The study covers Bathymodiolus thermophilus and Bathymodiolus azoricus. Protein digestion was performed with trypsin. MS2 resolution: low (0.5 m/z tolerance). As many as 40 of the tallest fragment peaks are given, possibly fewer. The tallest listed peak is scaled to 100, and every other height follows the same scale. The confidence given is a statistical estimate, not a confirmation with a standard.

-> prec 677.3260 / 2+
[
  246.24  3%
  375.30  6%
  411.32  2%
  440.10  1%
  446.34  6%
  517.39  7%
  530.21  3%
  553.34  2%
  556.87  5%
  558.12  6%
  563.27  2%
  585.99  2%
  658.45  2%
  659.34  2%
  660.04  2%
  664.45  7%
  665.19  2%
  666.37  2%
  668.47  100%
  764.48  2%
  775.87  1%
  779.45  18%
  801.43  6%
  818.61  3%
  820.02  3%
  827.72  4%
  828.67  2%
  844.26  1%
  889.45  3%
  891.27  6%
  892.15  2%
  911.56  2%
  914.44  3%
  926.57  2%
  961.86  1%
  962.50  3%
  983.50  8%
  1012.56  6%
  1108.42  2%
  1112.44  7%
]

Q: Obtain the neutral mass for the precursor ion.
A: By the relation M = (m/z − 1.00728) × 2, M is 1352.637 Da.

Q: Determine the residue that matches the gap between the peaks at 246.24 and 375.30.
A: It works out to 129.06, which fits glutamate (E) (residue mass 129.04).

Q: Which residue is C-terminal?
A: It is arginine (R).

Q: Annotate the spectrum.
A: y2 246.24 | y3 375.30 | b4-NH3 411.32 | y4 446.34 | y5 517.39 | y10^2+ 556.87 | y6 664.45 | prec-H2O^2+ 668.47 | y7 779.45 | y8 926.57 | b9-NH3 962.50 | y9 983.50

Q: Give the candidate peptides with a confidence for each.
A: QIEGFDFAAEAR [99%]

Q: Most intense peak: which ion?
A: m/z 668.47 corresponds to prec-H2O^2+, i.e. the whole peptide after loss of water.

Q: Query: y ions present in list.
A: y2, y3, y4, y5, y6, y7, y8, y9 and y10.

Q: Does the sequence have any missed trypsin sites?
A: No missed sites.

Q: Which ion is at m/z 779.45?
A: At m/z 779.45 the ion is y7, which denotes the last 7 residues (DFAAEAR), charge 1+.